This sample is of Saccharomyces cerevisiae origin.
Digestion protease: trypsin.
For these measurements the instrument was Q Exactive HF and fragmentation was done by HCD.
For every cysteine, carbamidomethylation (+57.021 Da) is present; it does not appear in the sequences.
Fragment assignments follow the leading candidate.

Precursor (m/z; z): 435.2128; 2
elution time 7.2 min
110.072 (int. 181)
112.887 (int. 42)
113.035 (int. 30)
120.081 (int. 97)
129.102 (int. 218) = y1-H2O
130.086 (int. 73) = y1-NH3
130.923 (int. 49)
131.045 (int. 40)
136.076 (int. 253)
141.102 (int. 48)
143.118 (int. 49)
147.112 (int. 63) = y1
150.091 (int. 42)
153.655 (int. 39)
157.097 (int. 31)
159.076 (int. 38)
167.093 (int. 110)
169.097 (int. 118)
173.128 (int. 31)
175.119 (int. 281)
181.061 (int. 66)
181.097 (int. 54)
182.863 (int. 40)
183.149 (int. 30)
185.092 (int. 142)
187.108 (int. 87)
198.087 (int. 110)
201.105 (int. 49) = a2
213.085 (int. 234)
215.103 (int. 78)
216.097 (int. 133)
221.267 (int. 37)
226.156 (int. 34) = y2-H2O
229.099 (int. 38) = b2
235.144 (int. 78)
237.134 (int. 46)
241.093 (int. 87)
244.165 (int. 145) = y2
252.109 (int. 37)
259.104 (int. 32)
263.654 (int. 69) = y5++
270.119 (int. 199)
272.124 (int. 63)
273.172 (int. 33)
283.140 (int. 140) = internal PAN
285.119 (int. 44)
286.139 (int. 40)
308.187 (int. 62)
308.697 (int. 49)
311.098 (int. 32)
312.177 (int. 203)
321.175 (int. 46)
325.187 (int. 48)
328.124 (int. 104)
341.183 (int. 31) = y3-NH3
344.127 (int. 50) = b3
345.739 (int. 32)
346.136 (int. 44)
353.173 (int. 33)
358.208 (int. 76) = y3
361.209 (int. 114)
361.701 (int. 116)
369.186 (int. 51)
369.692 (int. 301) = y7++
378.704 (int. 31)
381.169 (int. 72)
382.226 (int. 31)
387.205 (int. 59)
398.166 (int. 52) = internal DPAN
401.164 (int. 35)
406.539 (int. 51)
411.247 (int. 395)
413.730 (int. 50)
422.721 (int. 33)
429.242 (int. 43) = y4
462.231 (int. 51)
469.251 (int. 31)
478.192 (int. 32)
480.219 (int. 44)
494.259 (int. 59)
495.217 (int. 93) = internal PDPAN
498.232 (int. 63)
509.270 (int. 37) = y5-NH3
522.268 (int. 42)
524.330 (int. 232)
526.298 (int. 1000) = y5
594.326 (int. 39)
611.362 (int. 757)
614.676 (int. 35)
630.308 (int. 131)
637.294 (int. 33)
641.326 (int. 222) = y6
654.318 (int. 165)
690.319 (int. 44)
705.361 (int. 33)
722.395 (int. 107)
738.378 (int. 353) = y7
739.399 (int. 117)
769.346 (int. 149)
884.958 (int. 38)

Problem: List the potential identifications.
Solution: MPDPANPK - very high

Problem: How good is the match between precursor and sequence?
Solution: Against the calculated m/z of 435.2129, the error is -0.3 ppm.

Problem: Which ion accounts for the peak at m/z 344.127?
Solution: What appears at m/z 344.127 is b3, namely the first 3 residues (MPD), charge 1+.

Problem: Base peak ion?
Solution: Ion: y5. m/z: 526.298. Corresponds to the last 5 residues (PANPK), charge 1+.